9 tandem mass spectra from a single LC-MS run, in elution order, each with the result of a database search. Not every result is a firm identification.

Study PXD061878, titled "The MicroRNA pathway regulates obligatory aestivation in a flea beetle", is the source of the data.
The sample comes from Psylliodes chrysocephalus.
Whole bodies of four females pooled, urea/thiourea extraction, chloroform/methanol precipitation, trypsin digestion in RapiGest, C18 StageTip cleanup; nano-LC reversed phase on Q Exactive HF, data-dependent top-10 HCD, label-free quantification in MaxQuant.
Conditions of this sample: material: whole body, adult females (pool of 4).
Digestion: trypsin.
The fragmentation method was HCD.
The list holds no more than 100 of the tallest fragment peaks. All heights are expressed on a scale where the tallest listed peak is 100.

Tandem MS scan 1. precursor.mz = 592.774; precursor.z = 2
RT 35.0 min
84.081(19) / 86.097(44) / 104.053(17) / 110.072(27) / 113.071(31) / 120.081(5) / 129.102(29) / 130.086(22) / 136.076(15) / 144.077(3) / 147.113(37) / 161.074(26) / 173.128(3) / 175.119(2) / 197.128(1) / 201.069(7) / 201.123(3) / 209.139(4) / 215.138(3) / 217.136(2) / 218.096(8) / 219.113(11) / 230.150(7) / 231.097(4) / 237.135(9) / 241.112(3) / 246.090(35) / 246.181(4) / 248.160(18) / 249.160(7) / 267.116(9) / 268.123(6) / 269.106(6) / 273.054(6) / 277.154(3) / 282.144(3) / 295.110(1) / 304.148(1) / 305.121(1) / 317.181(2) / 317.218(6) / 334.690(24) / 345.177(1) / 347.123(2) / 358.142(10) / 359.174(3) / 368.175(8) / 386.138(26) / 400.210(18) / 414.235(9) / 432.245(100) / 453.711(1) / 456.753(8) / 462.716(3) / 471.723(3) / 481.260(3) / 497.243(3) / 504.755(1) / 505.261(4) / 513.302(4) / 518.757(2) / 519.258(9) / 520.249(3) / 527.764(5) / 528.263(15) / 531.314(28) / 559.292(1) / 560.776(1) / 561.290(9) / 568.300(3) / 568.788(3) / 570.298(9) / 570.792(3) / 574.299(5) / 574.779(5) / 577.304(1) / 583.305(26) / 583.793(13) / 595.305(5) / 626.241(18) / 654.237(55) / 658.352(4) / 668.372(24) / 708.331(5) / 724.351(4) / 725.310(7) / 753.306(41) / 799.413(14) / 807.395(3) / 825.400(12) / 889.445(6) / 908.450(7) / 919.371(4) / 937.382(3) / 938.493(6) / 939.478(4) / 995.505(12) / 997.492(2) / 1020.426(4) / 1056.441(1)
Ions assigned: 147.113 y1 +K, 248.160 y2 +T, 432.245 y4 +PS, 531.314 y5 +V, 668.372 y6 +H, 334.690 y6²⁺, 799.413 y7 +M, 400.210 y7²⁺, 456.753 y8²⁺ +I, 273.054 b2 +C[+39.9949]E, 386.138 b3 +I, 654.237 b5 +MH, 753.306 b6 +V, 937.382 b8 +PS, 129.102 y1-H2O, 130.086 y1-NH3, 230.150 y2-H2O, 317.181 y3-H2O, 414.235 y4-H2O, 513.302 y5-H2O, 919.371 b8-H2O, 1020.426 b9-H2O, 358.142 a3, 626.241 a5, 725.310 a6, 197.128 int VP, 209.139 int HV-CO, 237.135 int HV, 241.112 int MH-CO, 269.106 int MH, 368.175 int MHV, 481.260 int IMHV, 84.081 imm K-NH3, 86.097 imm L/I, 104.053 imm M, 110.072 imm H
Likeliest peptide: C[+39.9949]EIMHVPSTK
Confidence: 75%
Next best: anything else - 25%

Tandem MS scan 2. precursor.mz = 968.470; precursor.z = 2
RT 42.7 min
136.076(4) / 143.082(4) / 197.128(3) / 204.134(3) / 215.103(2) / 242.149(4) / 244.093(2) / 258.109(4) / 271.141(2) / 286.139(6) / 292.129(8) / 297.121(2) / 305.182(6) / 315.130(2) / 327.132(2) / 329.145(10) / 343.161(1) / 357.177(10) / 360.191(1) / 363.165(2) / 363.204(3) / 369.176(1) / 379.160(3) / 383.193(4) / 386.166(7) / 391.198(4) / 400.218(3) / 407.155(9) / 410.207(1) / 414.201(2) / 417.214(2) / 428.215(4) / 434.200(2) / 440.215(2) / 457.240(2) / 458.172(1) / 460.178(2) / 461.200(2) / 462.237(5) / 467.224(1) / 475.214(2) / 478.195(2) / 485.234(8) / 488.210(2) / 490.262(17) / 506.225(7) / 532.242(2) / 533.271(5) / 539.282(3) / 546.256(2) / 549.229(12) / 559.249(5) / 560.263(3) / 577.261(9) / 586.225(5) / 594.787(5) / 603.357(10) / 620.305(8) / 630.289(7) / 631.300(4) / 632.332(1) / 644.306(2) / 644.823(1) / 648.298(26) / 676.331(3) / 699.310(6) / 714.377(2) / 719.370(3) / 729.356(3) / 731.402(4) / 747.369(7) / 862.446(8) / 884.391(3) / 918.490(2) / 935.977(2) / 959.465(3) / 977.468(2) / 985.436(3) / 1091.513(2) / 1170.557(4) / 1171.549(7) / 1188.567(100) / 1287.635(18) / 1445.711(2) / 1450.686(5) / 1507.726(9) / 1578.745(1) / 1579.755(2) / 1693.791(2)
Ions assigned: 204.134 y2 +GK, 305.182 y3 +T, 490.262 y5 +GQ, 731.402 y7 +QI, 862.446 y8 +M, 977.468 y9 +D, 1091.513 y10 +N, 546.256 y10²⁺, 1188.567 y11 +P, 594.787 y11²⁺, 1287.635 y12 +V, 1450.686 y13 +Y, 1507.726 y14 +G, 1578.745 y15 +A, 1693.791 y16 +D, 143.082 b2 +AA, 242.149 b3 +V, 357.177 b4 +D, 428.215 b5 +A, 485.234 b6 +G, 648.298 b7 +Y, 747.369 b8 +V, 714.377 y7-NH3, 1170.557 y11-H2O, 1171.549 y11-NH3, 410.207 b5-H2O, 467.224 b6-H2O, 630.289 b7-H2O, 729.356 b8-H2O, 400.218 a5, 457.240 a6, 620.305 a7, 719.370 a8, 959.465 precursor-NH3²⁺, 197.128 int VP, 215.103 int VD, 244.093 int DAG, 286.139 int AVD, 292.129 int AGY, 327.132 int PND, 343.161 int VDAG, 360.191 int YVP, 391.198 int AGYV, 407.155 int DAGY, 417.214 int GYVP, 458.172 int PNDM, 586.225 int PNDMQ, 699.310 int PNDMQI, 136.076 imm Y, 1579.755 y15 13C
Likeliest peptide: AAVDAGYVPNDMQIGQTGK isolated at M+1
Confidence: 99%
Calculated mass: 1933.9204 Da | Protein's organism: Psylliodes chrysocephalus

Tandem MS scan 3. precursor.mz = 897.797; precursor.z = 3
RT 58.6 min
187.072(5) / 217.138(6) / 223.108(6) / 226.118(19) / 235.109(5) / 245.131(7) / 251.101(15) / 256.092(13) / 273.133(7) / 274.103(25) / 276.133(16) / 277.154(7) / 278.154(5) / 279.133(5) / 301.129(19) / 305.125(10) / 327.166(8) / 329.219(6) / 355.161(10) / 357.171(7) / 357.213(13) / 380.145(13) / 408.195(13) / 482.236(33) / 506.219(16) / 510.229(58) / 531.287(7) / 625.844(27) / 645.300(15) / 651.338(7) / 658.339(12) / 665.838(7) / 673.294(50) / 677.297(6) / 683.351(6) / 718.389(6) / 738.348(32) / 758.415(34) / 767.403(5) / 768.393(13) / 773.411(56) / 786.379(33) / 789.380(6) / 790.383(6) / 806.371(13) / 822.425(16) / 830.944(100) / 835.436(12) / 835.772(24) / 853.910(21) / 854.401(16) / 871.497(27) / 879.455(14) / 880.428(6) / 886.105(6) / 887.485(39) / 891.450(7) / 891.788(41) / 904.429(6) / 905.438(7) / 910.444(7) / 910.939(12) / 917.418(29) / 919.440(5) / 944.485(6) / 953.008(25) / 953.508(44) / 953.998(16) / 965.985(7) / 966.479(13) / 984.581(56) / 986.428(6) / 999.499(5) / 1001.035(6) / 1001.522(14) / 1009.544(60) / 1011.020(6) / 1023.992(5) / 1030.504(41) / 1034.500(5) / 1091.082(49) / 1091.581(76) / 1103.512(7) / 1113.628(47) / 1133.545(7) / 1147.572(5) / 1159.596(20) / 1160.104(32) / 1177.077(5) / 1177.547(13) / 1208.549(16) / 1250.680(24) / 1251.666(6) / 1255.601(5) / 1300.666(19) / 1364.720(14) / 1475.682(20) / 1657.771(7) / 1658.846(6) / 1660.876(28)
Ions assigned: 531.287 y4, 758.415 y6 +NL, 871.497 y7 +I, 984.581 y8 +L, 1113.628 y9 +E, 1250.680 y10 +H, 625.844 y10²⁺, 1364.720 y11 +N, 718.389 y12²⁺ +A, 1660.876 y14 +PQ, 830.944 y14²⁺, 887.485 y15²⁺ +L, 953.008 y16²⁺ +M, 1009.544 y17²⁺ +L, 1091.082 y18²⁺ +Y, 1159.596 y19²⁺ +H, 835.436 y21³⁺ +SV, 187.072 b2 +AD, 274.103 b3 +S, 510.229 b5 +VH, 673.294 b6 +Y, 786.379 b7 +L, 917.418 b8 +M, 1030.504 b9 +L, 1255.601 b11 +PQ, 789.380 b14²⁺ +ANH, 853.910 b15²⁺ +E, 910.444 b16²⁺ +L, 1023.992 b18²⁺ +IN, 773.411 y13-H2O²⁺, 822.425 y14-NH3²⁺, 944.485 y16-NH3²⁺, 1001.035 y17-NH3²⁺, 256.092 b3-H2O, 355.161 b4-H2O, 482.236 a5, 645.300 a6, 891.450 precursor-H2O³⁺, 891.788 precursor-NH3³⁺, 217.138 int LM-CO, 226.118 int PQ, 245.131 int LM, 273.133 int HY-CO, 277.154 int YL, 301.129 int HY, 408.195 int YLM, 677.297 int PQANHE, 835.772 y21³⁺ 13C, 910.939 b16²⁺ 13C, 953.508 y16²⁺ 13C, 1091.581 y18²⁺ 13C, 1160.104 y19²⁺ 13C
Likeliest peptide: ADSVHYLMLPQANHELINLNIER isolated at M+1
Confidence: 99%
Calculated mass: 2689.3646 Da | Protein's organism: Psylliodes chrysocephalus

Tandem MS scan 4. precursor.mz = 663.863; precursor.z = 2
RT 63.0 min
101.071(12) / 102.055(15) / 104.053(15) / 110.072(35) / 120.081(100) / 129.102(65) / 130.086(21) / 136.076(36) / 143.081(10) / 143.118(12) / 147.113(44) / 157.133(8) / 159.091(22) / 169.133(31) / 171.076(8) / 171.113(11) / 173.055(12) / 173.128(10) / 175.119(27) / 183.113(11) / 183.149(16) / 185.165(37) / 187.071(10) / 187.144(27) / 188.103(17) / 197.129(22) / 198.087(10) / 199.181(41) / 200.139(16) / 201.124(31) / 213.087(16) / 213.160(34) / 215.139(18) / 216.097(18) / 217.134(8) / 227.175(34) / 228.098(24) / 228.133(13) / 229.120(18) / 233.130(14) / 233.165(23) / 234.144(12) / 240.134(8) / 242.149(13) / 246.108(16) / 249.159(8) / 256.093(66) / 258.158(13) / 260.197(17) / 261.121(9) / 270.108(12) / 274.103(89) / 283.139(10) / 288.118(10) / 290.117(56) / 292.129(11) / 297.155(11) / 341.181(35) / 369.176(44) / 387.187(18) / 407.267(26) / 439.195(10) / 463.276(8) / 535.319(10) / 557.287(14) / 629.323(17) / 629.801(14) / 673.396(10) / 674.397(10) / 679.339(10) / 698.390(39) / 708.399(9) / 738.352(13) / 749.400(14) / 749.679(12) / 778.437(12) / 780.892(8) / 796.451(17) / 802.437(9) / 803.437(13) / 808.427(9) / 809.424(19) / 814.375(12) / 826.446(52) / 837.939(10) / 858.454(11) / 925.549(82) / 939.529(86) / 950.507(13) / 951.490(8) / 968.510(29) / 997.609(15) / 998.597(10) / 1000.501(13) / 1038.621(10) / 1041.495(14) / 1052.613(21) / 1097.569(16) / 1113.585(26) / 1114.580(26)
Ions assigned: 147.113 y1 +K, 260.197 y2 +L, 407.267 y3 +F, 535.319 y4 +Q, 698.390 y5 +Y, 826.446 y6 +Q, 939.529 y7 +L, 1052.613 y8 +I, 173.055 b2 +DG, 274.103 b3 +T, 387.187 b4 +I, 129.102 y1-H2O, 130.086 y1-NH3, 341.181 y5-NH3²⁺, 809.424 y6-NH3, 256.093 b3-H2O, 369.176 b4-H2O, 246.108 a3, 439.195 int YQF, 101.071 imm Q, 120.081 imm F, 136.076 imm Y
Likeliest peptide: DGTILQYQFLK isolated at M+1
Confidence: 99%
Calculated mass: 1324.7027 Da | Protein's organism: Psylliodes chrysocephalus

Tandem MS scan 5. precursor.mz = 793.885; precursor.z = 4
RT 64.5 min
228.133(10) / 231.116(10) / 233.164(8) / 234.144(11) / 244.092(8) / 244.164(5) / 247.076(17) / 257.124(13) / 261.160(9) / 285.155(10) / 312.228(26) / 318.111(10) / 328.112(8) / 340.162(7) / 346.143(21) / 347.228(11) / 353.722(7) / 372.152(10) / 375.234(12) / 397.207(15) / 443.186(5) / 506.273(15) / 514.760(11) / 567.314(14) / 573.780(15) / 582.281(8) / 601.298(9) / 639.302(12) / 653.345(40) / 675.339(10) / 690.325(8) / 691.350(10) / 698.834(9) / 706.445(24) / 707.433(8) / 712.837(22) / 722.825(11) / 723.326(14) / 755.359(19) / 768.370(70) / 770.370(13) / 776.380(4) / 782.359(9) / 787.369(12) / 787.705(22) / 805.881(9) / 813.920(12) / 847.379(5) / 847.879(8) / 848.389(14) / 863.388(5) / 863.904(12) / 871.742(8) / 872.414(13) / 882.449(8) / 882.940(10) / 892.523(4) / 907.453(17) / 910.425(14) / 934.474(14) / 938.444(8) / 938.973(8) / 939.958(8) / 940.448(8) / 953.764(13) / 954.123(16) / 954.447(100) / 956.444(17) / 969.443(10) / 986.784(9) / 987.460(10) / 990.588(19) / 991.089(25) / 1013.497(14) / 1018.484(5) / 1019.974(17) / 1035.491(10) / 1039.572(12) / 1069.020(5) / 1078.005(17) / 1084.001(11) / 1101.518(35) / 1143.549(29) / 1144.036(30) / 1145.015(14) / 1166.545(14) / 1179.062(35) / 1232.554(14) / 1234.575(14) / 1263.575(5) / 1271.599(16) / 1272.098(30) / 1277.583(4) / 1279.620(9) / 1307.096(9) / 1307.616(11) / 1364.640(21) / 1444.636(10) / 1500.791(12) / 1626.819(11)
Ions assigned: 234.144 y2 +SK, 347.228 y3 +L, 567.314 y5 +GY, 397.207 y7²⁺ +PE, 907.453 y8 +N, 1035.491 y9 +Q, 1166.545 y10 +M, 1279.620 y11 +L, 1626.819 y14 +PHL, 813.920 y14²⁺, 882.449 y15²⁺ +H, 939.958 y16²⁺ +D, 1013.497 y17²⁺ +F, 1078.005 y18²⁺ +E, 1143.549 y19²⁺ +M, 1179.062 y20²⁺ +A, 1271.599 y22²⁺ +GQ, 1307.096 y23²⁺ +A, 871.742 y23³⁺, 1364.640 y24²⁺ +D, 953.764 y25³⁺ +M, 986.784 y26³⁺ +V, 312.228 b3 +VLV, 755.359 b20³⁺, 776.380 y7-NH3, 1018.484 y9-NH3, 1069.020 y18-H2O²⁺, 1234.575 y21-NH3²⁺, 244.092 int DAG, 257.124 int AGQ, 318.111 int MDA, 340.162 int QNP, 346.143 int VMD, 372.152 int DAGQ, 1272.098 y22²⁺ 13C
Likeliest peptide: VLVMDAGQAMEFDHPHLLMQNPEGYLSK isolated at M+2
Confidence: 99%
Calculated mass: 3169.5035 Da | Protein's organism: Psylliodes chrysocephalus

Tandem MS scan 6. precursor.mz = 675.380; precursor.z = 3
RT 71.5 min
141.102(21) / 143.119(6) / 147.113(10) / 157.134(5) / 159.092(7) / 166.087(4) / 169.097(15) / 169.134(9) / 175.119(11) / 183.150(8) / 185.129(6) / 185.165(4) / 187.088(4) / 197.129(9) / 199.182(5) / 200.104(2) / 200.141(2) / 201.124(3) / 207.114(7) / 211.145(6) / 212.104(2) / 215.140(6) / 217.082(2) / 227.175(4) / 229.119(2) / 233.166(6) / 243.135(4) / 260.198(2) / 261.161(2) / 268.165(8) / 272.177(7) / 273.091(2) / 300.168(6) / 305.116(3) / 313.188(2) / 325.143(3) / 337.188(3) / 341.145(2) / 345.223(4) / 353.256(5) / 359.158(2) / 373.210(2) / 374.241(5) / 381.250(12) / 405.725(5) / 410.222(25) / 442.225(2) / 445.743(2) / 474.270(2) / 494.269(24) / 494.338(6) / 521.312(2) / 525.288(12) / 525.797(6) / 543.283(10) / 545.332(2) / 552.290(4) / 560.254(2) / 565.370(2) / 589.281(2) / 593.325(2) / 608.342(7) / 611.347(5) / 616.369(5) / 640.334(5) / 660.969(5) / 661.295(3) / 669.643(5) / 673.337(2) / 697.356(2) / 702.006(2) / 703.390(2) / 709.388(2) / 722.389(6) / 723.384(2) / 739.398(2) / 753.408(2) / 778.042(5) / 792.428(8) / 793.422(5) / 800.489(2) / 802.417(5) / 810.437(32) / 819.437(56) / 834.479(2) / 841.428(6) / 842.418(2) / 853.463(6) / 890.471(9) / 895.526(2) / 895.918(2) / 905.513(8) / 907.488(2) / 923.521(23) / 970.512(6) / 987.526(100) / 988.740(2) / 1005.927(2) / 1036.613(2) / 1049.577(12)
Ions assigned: 147.113 y1 +K, 260.198 y2 +L, 374.241 y3 +N, 521.312 y4 +F, 261.161 y4²⁺, 608.342 y5 +S, 722.389 y6 +N, 819.437 y7 +P, 410.222 y7²⁺, 890.471 y8 +A, 445.743 y8²⁺, 987.526 y9 +P, 494.269 y9²⁺, 185.129 b2 +IA, 313.188 b3 +Q, 442.225 b4 +E, 543.283 b5 +T, 640.334 b6 +P, 753.408 b7 +I, 810.437 b8 +G, 923.521 b9 +L, 1036.613 b10 +I, 802.417 y7-NH3, 970.512 y9-NH3, 792.428 b8-H2O, 793.422 b8-NH3, 905.513 b9-H2O, 157.134 a2, 895.526 a9, 141.102 int PA-CO, 169.097 int PA, 183.150 int PI-CO, 199.182 int LI-CO, 200.104 int AQ, 211.145 int PI, 212.104 int PN, 227.175 int LI, 268.165 int PIG, 341.145 int QET-H2O, 359.158 int QET, 381.250 int PIGL, 494.338 int PIGLI, 673.337 int PNSFNL
Likeliest peptide: IAQETPIGLIPAPNSFNLK isolated at M+1
Confidence: 99%
Calculated mass: 2022.1150 Da | Protein's organism: Psylliodes chrysocephalus

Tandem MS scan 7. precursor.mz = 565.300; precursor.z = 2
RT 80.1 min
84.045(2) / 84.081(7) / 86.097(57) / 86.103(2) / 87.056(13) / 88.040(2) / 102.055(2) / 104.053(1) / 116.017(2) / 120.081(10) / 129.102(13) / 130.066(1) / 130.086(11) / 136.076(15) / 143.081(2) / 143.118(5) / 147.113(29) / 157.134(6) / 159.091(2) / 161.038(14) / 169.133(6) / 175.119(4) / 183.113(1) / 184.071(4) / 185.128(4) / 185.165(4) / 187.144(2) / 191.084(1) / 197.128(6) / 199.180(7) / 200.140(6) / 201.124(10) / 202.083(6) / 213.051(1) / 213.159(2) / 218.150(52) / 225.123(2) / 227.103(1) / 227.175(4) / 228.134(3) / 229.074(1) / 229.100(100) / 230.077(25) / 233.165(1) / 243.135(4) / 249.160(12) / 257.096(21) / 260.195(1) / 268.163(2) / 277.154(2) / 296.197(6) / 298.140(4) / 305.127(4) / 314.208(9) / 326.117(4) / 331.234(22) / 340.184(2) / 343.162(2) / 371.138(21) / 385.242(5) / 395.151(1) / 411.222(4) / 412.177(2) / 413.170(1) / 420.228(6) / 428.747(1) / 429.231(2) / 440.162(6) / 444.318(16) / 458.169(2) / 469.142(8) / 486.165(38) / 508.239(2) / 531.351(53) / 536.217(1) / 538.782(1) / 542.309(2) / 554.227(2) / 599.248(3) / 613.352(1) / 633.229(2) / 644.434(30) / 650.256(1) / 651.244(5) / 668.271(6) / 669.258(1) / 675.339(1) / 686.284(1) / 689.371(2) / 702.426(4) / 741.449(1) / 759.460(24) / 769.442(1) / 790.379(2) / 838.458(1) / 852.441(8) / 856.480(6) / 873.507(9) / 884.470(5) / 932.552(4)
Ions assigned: 147.113 y1 +K, 218.150 y2 +A, 331.234 y3 +L, 444.318 y4 +L, 531.351 y5 +S, 644.434 y6 +L, 759.460 y7 +D, 873.507 y8 +N, 257.096 b2 +C[+39.9949]I, 371.138 b3 +N, 486.165 b4 +D, 599.248 b5 +L, 686.284 b6 +S, 129.102 y1-H2O, 130.086 y1-NH3, 200.140 y2-H2O, 201.124 y2-NH3, 314.208 y3-NH3, 741.449 y7-H2O, 856.480 y8-NH3, 428.747 y8-NH3²⁺, 469.142 b4-NH3, 668.271 b6-H2O, 669.258 b6-NH3, 116.017 a1, 229.100 a2, 458.169 a4, 157.134 int LA-CO, 185.128 int LA, 199.180 int LL-CO, 202.083 int ND-CO, 227.175 int LL, 228.134 int IN, 230.077 int ND, 343.162 int IND, 385.242 int SLLA, 429.231 int DLSL, 84.081 imm K-NH3, 86.097 imm L/I, 87.056 imm N, 88.040 imm D
Likeliest peptide: C[+39.9949]INDLSLLAK
Confidence: 75%
Next best: anything else - 25%

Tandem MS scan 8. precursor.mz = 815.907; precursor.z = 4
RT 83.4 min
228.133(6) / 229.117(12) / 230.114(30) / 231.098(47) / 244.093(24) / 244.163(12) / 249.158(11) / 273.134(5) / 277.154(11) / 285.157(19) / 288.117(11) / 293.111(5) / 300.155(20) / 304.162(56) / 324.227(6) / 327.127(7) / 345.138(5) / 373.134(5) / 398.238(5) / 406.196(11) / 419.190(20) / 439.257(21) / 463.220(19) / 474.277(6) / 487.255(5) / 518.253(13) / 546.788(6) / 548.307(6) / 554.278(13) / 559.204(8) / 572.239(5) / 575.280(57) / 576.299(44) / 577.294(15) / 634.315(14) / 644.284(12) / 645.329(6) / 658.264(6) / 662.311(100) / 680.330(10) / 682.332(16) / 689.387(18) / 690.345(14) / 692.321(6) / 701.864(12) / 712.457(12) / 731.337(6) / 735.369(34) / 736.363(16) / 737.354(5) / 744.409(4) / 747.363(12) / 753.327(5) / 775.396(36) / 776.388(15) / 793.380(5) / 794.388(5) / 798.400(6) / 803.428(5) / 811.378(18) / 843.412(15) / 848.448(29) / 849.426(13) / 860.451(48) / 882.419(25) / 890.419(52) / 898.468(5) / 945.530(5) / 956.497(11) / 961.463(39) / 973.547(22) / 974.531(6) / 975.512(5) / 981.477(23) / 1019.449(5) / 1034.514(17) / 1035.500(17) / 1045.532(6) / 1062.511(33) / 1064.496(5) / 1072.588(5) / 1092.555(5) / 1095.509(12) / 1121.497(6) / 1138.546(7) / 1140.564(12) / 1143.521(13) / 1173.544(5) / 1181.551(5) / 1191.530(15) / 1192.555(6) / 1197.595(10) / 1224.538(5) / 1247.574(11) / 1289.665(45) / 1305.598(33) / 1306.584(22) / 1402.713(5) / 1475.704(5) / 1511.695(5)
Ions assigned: 304.162 y2 +ER, 419.190 y3 +D, 518.253 y4 +V, 575.280 y5 +G, 662.311 y6 +S, 775.396 y7 +L, 890.419 y8 +D, 961.463 y9 +A, 1062.511 y10 +T, 1191.530 y11 +E, 1305.598 y12 +N, 1475.704 y14 +AV, 1143.521 y21²⁺, 300.155 b3 +AVE, 463.220 b4 +Y, 576.299 b5 +L, 689.387 b6 +I, 803.428 b7 +N, 860.451 b8 +G, 973.547 b9 +I, 1173.544 y11-H2O, 644.284 y12-H2O²⁺, 843.412 b8-NH3, 956.497 b9-NH3, 548.307 a5, 228.133 int IN, 229.117 int VE, 231.098 int ET, 244.093 int DQ, 249.158 int YL-CO, 277.154 int YL, 285.157 int ING, 288.117 int TAD, 293.111 int EY, 324.227 int IPL, 345.138 int NET, 373.134 int DQE, 398.238 int LING, 406.196 int EYL, 439.257 int PLLD
Likeliest peptide: AVEYLINGIPLLDDQEAVNETADLSGVDER isolated at M+2
Confidence: 95%
Calculated mass: 3257.5939 Da | Protein's organism: Psylliodes chrysocephalus

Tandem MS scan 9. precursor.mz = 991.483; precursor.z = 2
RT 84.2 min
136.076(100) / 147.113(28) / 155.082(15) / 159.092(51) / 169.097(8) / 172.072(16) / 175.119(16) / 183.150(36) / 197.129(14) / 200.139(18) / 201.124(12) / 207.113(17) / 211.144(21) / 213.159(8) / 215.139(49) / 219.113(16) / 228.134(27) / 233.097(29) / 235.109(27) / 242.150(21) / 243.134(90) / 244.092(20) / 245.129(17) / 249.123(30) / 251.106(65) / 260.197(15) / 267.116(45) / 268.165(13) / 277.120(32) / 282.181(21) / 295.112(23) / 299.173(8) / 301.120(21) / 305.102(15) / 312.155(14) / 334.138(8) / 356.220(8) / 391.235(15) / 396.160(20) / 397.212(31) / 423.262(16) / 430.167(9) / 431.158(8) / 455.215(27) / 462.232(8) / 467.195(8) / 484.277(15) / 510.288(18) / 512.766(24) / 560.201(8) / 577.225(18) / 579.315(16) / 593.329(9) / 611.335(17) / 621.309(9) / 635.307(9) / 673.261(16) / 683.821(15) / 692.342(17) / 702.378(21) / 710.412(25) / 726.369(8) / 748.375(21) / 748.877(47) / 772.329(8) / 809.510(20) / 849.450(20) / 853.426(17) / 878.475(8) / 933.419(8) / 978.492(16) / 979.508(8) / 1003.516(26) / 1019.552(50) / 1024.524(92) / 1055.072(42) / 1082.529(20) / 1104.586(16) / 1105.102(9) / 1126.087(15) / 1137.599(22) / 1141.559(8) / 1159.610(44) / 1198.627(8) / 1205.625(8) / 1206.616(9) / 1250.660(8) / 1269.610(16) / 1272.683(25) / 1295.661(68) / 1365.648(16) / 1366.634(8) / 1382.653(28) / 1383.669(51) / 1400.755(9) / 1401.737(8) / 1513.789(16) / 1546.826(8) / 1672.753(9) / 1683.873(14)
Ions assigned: 251.106 y2 +MT, 243.134 b2 +IE, 397.212 b4 +GP, 510.288 b5 +L, 611.335 b6 +T, 710.412 b7 +V, 1082.529 b10 +EEN, 1382.653 b12 +WN, 233.097 y2-H2O, 396.160 y3-H2O, 467.195 y4-H2O, 593.329 b6-H2O, 1365.648 b12-NH3, 215.139 a2, 268.165 int GPL, 299.173 int NIA, 462.232 int NIAY, 136.076 imm Y, 159.092 imm W
Likeliest peptide: IEGPLTVEENWNIAYMT isolated at M+2
Confidence: 99%
Calculated mass: 1978.9346 Da | Protein's organism: Psylliodes chrysocephalus